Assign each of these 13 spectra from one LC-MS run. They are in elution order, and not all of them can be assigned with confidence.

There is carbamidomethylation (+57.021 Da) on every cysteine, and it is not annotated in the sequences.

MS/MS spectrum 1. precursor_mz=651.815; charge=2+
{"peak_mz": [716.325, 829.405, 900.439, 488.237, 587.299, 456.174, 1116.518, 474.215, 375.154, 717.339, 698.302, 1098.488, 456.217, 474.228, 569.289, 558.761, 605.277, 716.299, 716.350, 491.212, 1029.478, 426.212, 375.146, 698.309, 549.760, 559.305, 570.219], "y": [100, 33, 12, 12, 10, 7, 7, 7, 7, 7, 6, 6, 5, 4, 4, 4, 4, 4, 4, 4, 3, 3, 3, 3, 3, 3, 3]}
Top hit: VSSEALPQDNN[Deamidated]K
Estimated confidence: tentative
Alternative assignments: VSSEALPQDN[Deamidated]NK [tentative]
Positional isomers that this scan does not fully resolve.
Identified fragments under the best match: b(5)-H2O (456.217); b(5) (474.215); y(4) (491.212); y(10)-H2O++ (549.760); y(10)++ (558.761); a(6) (559.305); b(6)-H2O (569.289); b(6) (587.299); y(6)-H2O (698.309); y(6) (716.325); y(7) (829.405); y(8) (900.439); y(9) (1029.478); y(10)-H2O (1098.488); y(10) (1116.518)

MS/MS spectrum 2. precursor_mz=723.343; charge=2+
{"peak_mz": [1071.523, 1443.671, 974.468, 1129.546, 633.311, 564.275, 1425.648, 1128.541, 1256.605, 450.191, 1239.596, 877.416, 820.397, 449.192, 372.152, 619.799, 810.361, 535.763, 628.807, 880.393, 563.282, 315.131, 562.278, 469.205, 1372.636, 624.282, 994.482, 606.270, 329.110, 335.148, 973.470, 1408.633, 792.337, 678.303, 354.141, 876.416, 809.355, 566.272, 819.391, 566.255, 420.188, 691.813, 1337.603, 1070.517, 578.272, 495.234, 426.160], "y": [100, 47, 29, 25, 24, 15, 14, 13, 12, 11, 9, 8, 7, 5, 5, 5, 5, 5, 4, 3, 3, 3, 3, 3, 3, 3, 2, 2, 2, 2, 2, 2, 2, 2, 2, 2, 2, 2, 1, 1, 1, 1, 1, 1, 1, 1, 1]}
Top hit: unassigned

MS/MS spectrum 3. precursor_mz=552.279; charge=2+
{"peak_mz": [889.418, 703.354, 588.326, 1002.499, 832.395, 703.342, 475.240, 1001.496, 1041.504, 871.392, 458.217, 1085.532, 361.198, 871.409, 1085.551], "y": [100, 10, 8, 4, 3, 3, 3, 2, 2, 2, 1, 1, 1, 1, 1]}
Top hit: TIGEDLNWR
Estimated confidence: confident
Identified fragments: y(2) (361.198); y(3)-NH3 (458.217); y(3) (475.240); y(4) (588.326); y(5) (703.354); y(6) (832.395); y(7)-H2O (871.409); y(7) (889.418); y(8) (1002.499)

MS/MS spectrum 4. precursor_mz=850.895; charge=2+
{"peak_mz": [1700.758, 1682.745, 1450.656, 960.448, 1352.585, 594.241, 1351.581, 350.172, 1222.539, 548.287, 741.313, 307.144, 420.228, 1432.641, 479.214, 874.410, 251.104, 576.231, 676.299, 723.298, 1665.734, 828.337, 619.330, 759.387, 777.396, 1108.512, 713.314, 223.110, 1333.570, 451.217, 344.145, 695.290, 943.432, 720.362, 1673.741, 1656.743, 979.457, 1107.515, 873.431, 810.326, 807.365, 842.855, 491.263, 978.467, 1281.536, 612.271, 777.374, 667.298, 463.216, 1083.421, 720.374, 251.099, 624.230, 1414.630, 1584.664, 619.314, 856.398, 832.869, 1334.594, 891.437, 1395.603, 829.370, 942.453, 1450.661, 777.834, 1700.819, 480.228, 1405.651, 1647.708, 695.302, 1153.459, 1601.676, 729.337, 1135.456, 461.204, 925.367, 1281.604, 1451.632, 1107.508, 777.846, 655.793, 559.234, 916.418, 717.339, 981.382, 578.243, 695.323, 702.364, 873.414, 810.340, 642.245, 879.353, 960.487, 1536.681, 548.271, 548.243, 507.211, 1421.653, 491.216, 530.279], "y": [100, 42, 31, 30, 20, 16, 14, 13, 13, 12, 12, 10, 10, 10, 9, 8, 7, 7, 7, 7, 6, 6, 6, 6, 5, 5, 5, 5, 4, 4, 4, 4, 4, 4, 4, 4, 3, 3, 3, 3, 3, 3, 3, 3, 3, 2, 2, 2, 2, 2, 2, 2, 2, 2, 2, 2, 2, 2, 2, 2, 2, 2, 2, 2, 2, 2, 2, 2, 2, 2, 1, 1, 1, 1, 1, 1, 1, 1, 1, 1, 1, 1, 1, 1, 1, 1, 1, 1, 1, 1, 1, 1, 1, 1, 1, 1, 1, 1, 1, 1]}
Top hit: SYVEDFS[Dehydrated]NGTAGALCK
Estimated confidence: leaning
Alternative assignments: SYVEDFSNGT[Dehydrated]AGALCK [doubtful]
Positional isomers that this scan does not fully resolve.
Identified fragments under the best match: a(2) (223.110); b(2) (251.104); y(2) (307.144); int(VED) (344.145); b(3) (350.172); y(3) (420.228); a(4) (451.217); b(4)-H2O (461.204); b(4) (479.214); int(VEDF) (491.216); y(4) (491.263); int(YVED) (507.211); y(5) (548.287); b(5)-H2O (576.231); b(5) (594.241); y(6) (619.330); y(13)-H2O++ (667.298); y(13)++ (676.299); y(7)-H2O (702.364); a(6) (713.314); y(7) (720.374); b(6)-H2O (723.298); b(6) (741.313); y(8)-H2O (759.387); y(8) (777.396); y(15)++ (807.365); b(7) (810.326); y(9)-H2O (873.431); y(9)-NH3 (874.410); y(9) (891.437); y(10)-H2O (942.453); y(10)-NH3 (943.432); y(10) (960.448); b(9) (981.382); y(11) (1107.515); b(11)-H2O (1135.456); b(11) (1153.459); y(12) (1222.539); b(13) (1281.536); y(13)-H2O (1333.570); y(13)-NH3 (1334.594); y(13) (1351.581); y(13) isotope (1352.585); y(14)-H2O (1432.641); y(14) (1450.661); parent (1700.758)

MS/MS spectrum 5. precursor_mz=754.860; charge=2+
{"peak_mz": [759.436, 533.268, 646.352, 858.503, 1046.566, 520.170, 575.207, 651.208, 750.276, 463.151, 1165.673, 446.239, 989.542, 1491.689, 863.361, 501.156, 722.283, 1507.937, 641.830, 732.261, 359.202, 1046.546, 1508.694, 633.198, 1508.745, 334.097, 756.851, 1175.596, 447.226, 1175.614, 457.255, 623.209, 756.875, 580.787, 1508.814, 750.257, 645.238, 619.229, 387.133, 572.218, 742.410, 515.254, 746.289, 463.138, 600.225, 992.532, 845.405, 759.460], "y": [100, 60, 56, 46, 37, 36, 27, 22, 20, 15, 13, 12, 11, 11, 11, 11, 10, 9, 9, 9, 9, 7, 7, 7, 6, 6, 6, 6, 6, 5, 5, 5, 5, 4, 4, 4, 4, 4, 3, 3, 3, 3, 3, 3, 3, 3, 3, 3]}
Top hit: DW[Dioxidation]EGMVLLSSSPR
Estimated confidence: fairly confident
Identified fragments: y(3) (359.202); y(4) (446.239); b(3) (463.151); y(5)-H2O (515.254); b(4) (520.170); y(5) (533.268); a(5) (623.209); b(5)-H2O (633.198); y(6) (646.352); b(5) (651.208); a(6) (722.283); b(6)-H2O (732.261); y(7)-NH3 (742.410); b(6) (750.276); y(7) (759.436); y(8) (858.503); b(7) (863.361); y(9) (989.542); y(10) (1046.566); y(11) (1175.614)

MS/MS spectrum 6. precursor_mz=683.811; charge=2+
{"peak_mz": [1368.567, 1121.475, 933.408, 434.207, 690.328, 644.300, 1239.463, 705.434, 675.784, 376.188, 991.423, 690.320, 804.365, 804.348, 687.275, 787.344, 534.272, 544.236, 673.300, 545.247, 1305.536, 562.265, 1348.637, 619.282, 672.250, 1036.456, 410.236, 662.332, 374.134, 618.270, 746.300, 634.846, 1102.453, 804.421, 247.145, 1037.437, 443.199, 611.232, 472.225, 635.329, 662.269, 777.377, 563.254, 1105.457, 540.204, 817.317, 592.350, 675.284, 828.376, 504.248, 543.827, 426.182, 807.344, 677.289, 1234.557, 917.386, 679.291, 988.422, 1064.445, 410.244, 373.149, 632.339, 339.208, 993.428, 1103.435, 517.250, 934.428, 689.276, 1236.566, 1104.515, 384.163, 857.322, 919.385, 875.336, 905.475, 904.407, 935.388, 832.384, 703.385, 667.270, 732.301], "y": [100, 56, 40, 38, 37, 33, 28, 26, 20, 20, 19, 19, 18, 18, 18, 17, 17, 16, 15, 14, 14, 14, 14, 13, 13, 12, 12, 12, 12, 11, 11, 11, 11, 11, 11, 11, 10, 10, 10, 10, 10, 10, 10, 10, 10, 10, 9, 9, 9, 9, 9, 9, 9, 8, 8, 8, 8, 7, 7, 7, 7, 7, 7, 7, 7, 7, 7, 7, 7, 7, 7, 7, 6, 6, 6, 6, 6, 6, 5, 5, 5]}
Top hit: FVEWGANEMGLN
Estimated confidence: confident
Identified fragments: b(2) (247.145); int(EWG) (373.149); b(3) (376.188); y(4) (434.207); a(4) (534.272); y(5)-H2O (545.247); b(4) (562.265); y(5) (563.254); b(5) (619.282); a(6) (662.332); parent-NH3++ (675.284); y(6) (677.289); b(6) (690.328); b(7)-NH3 (787.344); b(7) (804.365); b(8) (933.408); y(9) (991.423); a(9) (1036.456); b(9) (1064.445); y(10)-H2O (1102.453); y(10)-NH3 (1103.435); b(10) (1121.475); b(11) (1234.557)

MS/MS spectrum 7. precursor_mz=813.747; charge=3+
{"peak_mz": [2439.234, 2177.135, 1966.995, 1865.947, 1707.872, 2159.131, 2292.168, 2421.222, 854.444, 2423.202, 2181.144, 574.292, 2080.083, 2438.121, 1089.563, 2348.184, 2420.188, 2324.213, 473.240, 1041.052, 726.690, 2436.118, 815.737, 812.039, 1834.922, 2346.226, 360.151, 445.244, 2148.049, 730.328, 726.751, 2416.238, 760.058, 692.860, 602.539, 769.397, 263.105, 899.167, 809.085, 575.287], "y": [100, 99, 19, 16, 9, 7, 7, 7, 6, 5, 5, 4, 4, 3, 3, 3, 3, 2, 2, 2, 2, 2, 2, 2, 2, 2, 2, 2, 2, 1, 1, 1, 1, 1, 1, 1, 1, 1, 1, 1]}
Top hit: FDPLTGTPLTHEACDQLTVVPK
Estimated confidence: fairly confident
Identified fragments: b(2) (263.105); b(3) (360.151); a(4) (445.244); b(4) (473.240); b(5) (574.292); y(15)++ (854.444); y(15) (1707.872); y(17) (1865.947); y(18) (1966.995); y(19) (2080.083); y(20)-H2O (2159.131); y(20) (2177.135); y(21) (2292.168); parent (2439.234)

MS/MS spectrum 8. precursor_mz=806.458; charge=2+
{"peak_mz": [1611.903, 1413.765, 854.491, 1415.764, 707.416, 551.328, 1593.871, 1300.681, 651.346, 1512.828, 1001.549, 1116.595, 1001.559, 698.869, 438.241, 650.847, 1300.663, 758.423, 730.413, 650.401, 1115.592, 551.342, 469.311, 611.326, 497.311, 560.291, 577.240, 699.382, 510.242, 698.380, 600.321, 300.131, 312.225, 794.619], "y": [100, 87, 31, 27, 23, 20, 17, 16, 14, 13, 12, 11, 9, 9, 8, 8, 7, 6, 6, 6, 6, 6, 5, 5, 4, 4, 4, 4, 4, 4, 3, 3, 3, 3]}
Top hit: VVIGGANFFGVLGHPK
Estimated confidence: confident
Identified fragments: int(GGAN) (300.131); b(3) (312.225); y(4) (438.241); a(6) (469.311); b(6) (497.311); y(5) (551.328); y(6) (650.401); y(13)++ (650.847); y(14)-NH3++ (698.869); y(7) (707.416); b(8) (758.423); y(8) (854.491); y(9) (1001.559); y(10) (1115.592); y(13) (1300.681); y(14) (1413.765); y(15) (1512.828); parent (1611.903)

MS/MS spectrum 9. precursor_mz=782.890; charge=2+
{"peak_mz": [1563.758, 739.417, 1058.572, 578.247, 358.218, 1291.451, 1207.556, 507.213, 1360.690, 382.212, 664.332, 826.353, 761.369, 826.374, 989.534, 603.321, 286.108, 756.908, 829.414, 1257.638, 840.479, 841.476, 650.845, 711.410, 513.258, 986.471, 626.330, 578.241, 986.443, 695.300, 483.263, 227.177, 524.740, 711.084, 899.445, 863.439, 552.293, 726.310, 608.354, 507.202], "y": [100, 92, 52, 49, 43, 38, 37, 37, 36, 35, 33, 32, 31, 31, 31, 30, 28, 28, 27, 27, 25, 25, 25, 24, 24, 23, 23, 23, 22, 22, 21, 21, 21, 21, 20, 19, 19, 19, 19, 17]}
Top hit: LIMPGNITFATDSAN
Estimated confidence: confident
Identified fragments: b(2) (227.177); b(3) (358.218); int(PGNI) (382.212); y(5) (507.202); y(6) (578.241); b(6) (626.330); b(7) (739.417); y(8) (826.353); b(8) (840.479); b(8) isotope (841.476); b(10) (1058.572); y(12) (1207.556); b(12)-NH3 (1257.638)

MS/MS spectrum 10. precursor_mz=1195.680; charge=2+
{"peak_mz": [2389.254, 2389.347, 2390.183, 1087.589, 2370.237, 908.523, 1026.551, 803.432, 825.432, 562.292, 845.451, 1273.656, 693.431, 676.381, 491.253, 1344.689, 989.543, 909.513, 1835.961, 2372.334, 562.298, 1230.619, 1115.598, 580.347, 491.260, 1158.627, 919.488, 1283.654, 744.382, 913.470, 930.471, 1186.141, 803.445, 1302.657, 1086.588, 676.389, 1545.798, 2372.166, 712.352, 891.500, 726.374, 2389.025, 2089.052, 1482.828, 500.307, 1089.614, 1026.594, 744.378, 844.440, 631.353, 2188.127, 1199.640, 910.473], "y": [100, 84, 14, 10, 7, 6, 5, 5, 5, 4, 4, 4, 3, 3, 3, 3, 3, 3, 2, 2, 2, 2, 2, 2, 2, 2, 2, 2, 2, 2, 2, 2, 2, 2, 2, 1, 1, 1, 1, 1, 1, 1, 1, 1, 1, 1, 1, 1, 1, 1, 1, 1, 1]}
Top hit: LIANPALSQPALSSPQTAEVLLR as its M+1 isotope
Estimated confidence: tentative
Identified fragments: b(6) (580.347); b(7) (693.431); b(9)-NH3 (891.500); b(9) (908.523); y(9) (1026.594); parent (2389.347)

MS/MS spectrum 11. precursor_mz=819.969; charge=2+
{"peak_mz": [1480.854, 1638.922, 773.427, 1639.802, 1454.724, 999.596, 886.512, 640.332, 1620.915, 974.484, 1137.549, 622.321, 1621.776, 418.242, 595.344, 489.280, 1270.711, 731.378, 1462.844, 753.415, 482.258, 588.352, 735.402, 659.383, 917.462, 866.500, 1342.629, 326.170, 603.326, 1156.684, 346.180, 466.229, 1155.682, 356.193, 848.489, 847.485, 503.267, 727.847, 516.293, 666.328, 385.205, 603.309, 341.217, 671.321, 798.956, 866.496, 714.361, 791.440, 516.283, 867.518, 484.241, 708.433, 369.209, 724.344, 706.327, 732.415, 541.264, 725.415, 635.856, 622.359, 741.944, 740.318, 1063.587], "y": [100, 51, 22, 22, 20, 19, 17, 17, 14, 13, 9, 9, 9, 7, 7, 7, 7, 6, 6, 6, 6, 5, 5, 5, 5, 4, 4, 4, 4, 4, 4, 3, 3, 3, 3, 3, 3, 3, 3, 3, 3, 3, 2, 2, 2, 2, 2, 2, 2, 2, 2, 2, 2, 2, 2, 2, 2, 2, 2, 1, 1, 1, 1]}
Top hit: GTPIDGVLINAVASVGR
Estimated confidence: confident
Identified fragments: int(PID) (326.170); a(4) (341.217); int(NAVA) (356.193); b(4) (369.209); y(4) (418.242); b(5)-H2O (466.229); int(PIDGV) (482.258); b(5) (484.241); y(5) (489.280); b(6) (541.264); y(6) (588.352); int(PIDGVL) (595.344); b(7)-H2O (622.321); y(13)++ (635.856); b(7) (640.332); y(7) (659.383); y(15)-NH3++ (732.415); b(8)-H2O (735.402); b(8) (753.415); y(8) (773.427); b(9)-H2O (848.489); b(9) (866.500); y(9) (886.512); y(10) (999.596); y(12) (1155.682); y(12) isotope (1156.684); y(13) (1270.711); y(15)-H2O (1462.844); y(15) (1480.854); parent (1638.922)

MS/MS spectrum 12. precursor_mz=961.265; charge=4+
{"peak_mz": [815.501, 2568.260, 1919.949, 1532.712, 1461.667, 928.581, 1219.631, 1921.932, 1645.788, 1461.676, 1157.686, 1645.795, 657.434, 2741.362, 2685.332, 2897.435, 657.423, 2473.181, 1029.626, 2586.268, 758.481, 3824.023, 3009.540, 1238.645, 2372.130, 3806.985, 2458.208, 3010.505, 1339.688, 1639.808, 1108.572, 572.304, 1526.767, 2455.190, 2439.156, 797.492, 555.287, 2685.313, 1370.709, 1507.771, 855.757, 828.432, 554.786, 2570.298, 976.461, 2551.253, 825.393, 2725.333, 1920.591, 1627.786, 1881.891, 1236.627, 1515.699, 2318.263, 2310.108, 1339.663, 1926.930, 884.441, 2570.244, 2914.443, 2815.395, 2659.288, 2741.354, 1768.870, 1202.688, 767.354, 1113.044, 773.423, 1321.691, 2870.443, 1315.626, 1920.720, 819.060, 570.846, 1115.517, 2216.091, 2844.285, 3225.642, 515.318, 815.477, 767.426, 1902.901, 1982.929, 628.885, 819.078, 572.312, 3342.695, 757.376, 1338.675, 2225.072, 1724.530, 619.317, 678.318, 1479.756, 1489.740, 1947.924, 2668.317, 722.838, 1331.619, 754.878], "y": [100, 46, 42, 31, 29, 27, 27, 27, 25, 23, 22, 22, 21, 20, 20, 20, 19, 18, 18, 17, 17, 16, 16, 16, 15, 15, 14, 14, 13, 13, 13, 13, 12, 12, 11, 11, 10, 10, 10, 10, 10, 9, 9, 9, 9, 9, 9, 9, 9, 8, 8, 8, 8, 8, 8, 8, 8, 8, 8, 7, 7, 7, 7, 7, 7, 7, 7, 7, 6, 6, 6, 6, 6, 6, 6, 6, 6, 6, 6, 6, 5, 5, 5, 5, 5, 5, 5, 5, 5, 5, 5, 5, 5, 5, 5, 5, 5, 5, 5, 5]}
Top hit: KN[Deamidated]ADPQLAQATVTWNQNTNQFTLVGATIGTGVLAVAK
Estimated confidence: leaning
Alternative assignments: KNADPQLAQ[Deamidated]ATVTWNQNTNQFTLVGATIGTGVLAVAK [doubtful]; KNADPQ[Deamidated]LAQATVTWNQNTNQFTLVGATIGTGVLAVAK [doubtful]
Positional isomers that this scan does not fully resolve.
Identified fragments under the best match: y(11)++ (515.318); y(13)-NH3++ (570.846); y(14)++ (628.885); y(7) (657.434); b(14)-NH3++ (754.878); y(8) (758.481); y(9)-H2O (797.492); y(9) (815.501); b(16)++ (884.441); y(10) (928.581); y(11) (1029.626); b(20)++ (1113.044); y(13) (1157.686); b(12) (1238.645); b(13)-H2O (1321.691); b(13) (1339.688); b(14)-H2O (1507.771); b(15) (1639.808); b(17) (1881.891); b(18) (1982.929); b(20) (2225.072); b(21) (2372.130); b(22)-H2O (2455.190); b(22) (2473.181); b(23)-H2O (2568.260); b(23) (2586.268); b(24)-NH3 (2668.317); b(24) (2685.332); b(25)-NH3 (2725.333); b(27)-NH3 (2897.435); b(27) (2914.443); b(28)-H2O (3009.540); b(28)-NH3 (3010.505); b(31)-NH3 (3225.642)

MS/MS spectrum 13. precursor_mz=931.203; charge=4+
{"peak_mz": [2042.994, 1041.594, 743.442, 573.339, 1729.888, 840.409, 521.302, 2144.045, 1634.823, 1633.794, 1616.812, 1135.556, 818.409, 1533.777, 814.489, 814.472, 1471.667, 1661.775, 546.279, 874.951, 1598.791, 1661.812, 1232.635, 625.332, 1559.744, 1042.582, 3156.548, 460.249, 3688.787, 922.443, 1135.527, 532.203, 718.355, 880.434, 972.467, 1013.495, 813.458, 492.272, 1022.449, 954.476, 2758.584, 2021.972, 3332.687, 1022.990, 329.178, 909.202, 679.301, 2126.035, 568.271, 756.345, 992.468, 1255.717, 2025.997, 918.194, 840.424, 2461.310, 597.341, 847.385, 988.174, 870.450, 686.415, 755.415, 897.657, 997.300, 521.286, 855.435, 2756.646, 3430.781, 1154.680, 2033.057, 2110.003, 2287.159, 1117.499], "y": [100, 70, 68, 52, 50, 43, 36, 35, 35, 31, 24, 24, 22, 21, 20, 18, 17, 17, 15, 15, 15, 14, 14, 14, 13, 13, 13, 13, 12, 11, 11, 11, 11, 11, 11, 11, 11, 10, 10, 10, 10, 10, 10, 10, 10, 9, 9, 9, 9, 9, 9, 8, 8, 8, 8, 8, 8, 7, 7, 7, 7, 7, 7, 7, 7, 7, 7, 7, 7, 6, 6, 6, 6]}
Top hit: TYGFLNDPNLPAFQTPPSQGW[Oxidation]STADWAGIIGDIR
Estimated confidence: doubtful
Alternative assignments: TYGFLNDPNLPAFQTPPSQGWSTADW[Oxidation]AGIIGDIR [doubtful]
Positional isomers that this scan does not fully resolve.
Identified fragments under the best match: y(4) (460.249); y(9)-NH3++ (492.272); y(5) (573.339); b(6)-NH3 (679.301); y(6) (686.415); y(7) (743.442); y(8) (814.472); y(19)-NH3++ (1013.495); b(9) (1022.449); b(10) (1135.556); y(14)-NH3 (1559.744); y(15) (1633.794); b(15)-H2O (1661.812); y(19)-NH3 (2025.997); y(19) (2042.994); y(20)-H2O (2126.035); y(20) (2144.045)

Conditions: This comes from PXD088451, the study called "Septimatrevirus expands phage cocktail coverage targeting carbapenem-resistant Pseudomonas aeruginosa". The protease here was trypsin. Note that the instrument was timsTOF HT.